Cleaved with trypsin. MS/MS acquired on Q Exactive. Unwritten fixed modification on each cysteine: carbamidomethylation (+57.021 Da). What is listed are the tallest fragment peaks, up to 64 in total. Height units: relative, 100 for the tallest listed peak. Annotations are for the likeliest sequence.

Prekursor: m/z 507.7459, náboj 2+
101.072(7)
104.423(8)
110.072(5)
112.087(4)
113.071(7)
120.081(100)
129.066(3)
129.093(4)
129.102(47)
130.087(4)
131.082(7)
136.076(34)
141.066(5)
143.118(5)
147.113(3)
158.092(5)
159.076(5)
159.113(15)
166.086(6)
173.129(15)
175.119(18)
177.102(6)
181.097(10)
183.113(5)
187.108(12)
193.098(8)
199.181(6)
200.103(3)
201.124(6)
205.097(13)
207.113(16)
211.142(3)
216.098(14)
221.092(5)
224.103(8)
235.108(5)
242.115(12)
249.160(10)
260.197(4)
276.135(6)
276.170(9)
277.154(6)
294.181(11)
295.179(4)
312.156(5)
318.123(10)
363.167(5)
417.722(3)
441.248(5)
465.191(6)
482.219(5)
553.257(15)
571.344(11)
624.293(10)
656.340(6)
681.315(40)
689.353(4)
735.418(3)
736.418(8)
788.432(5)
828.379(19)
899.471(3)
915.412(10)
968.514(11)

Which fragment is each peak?
175.119: y1 | 482.219: y3 | 553.257: y4 | 624.293: y5 | 681.315: y6 | 828.379: y7 | 915.412: y8 | 187.108: b2 | 158.092: y1-NH3 | 318.123: y2-NH3 | 465.191: y3-NH3 | 159.113: a2 | 200.103: internal-GAA | 276.135: internal-FGA | 363.167: internal-SFGA | 112.087: immonium R-NH3 | 120.081: immonium F

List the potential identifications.
VSFGAAFCR - 99%

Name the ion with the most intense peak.
The signal at m/z 120.081 corresponds to immonium F, namely the immonium ion of phenylalanine.

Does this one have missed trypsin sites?
No site was missed.

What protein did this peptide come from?
Aspartate carbamoyltransferase (pyrB_1, A0ABR4RD14), residues 157 to 165.

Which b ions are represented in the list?
b2.